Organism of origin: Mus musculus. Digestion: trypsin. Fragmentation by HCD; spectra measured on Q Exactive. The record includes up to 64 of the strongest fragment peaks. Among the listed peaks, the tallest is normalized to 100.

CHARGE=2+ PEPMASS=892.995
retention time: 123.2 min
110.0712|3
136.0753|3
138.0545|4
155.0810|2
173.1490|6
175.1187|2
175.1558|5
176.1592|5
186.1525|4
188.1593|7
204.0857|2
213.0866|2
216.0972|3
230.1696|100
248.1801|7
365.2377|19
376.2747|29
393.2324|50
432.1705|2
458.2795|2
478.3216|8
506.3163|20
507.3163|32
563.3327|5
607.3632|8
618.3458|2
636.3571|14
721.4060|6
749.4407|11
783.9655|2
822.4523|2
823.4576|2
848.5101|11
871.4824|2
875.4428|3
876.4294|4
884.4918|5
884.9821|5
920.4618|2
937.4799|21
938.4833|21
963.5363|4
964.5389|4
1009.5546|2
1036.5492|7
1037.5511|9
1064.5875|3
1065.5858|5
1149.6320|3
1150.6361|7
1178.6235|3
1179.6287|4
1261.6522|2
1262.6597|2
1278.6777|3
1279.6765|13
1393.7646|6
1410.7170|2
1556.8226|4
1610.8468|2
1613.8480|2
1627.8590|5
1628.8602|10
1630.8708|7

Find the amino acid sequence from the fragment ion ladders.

A neutral mass of 1783.975 Da follows from the precursor at m/z 892.995 with charge 2+.

The y ladder begins at 19.018 (water plus a proton) and is read from the C-terminus:
y1 376.2747: +357.2569 = K(+229.16)
y2 507.3163: +131.0416 = M
y3 636.3571: +129.0408 = E
y4 749.4407: +113.0836 = L/I
y5 848.5101: +99.0694 = V
y6 963.5363: +115.0262 = D
y7 1064.5875: +101.0512 = T
y8 1178.6235: +114.0360 = N
y9 1279.6765: +101.0530 = T
Step from the last y ion to MH+: 505.31 = a mass that would fit L/I + Y, after taking off the terminal +229.16

b ladder (N-terminus first), start = proton (1.007):
b1 393.2324: +392.2251 = Y with the terminal +229.16
b2 506.3163: +113.0839 = L/I
b3 607.3632: +101.0469 = T
b4 721.4060: +114.0428 = N
b5 822.4523: +101.0463 = T
b6 937.4799: +115.0276 = D
b7 1036.5492: +99.0693 = V
b8 1149.6320: +113.0828 = L/I
b9 1278.6777: +129.0457 = E
(MH+ - H2O) less the final b ion: 488.29 = a mass that would fit K(+229.16) + M

The spectrum matches [TMT6plex]-YITNTDVLEMK[TMT6plex], whose calculated mass is 1783.980 Da. The masses do not tell L from I, so that choice is not read from the ladders.

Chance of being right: 0.99
Ions assigned:
  230.17 tag ion
  393.23 b1
  507.32 y2
  376.27 y1
  938.48 b6 iso1
  937.48 b6
  506.32 b2
  365.24 a1
  636.36 y3
  1279.68 y9
  749.44 y4
  848.51 y5
  478.32 a2
  607.36 b3
  1036.55 b7
  721.41 b4
  964.54 y6 iso1
  963.54 y6
  1149.63 b8
  216.10 int(TN)
  136.08 Imm-Y
  1064.59 y7
  1278.68 b9
  1178.62 y8
  920.46 b6-NH3
  618.35 y3-H2O
  822.45 b5
  1262.66 b9-NH3 iso1
  432.17 int(TNTD)
  1261.65 b9-NH3